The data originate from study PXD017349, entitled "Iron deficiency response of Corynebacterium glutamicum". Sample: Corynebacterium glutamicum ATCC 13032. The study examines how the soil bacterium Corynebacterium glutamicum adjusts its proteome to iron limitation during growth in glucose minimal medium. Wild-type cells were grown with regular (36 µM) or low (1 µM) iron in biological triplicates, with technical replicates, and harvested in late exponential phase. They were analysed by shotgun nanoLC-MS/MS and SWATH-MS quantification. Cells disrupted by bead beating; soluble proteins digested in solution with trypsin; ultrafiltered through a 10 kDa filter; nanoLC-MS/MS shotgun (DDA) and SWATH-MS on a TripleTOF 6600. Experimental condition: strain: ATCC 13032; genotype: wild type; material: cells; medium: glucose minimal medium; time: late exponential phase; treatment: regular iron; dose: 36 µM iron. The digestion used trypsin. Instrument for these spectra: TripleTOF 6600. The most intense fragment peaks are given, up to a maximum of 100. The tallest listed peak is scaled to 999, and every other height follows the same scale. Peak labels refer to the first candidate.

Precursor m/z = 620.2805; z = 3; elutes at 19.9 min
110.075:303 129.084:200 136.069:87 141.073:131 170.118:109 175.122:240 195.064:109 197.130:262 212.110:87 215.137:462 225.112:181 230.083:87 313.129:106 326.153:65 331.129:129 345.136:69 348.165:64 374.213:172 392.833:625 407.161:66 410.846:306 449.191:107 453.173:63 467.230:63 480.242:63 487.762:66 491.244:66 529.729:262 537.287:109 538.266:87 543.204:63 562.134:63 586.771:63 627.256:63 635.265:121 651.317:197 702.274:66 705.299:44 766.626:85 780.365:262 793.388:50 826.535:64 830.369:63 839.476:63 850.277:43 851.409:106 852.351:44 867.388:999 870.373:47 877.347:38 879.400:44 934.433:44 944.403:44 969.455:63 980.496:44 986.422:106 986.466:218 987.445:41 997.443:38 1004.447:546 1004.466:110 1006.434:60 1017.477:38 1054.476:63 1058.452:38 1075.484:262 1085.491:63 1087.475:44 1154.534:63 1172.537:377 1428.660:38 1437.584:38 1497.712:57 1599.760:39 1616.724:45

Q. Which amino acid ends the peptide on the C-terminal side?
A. Residue: arginine (R).

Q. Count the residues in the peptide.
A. Its length is 16 residues.

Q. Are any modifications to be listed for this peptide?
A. None.

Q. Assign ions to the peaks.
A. 175.122 [y1+], 374.213 [y3+], 651.317 [y5+], 780.365 [y6+], 867.388 [y7+], 1004.447 [y8+], 1075.484 [y9+], 1172.537 [y10+], 586.771 [y10++], 1616.724 [y14+], 986.422 [y8-H2O+], 1058.452 [y9-NH3+], 529.729 [y9-NH3++], 1154.534 [y10-H2O+], 215.137 [a2+]

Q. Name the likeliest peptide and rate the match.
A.
1. ELTDNNPAHSENYAQR [confident, 99%]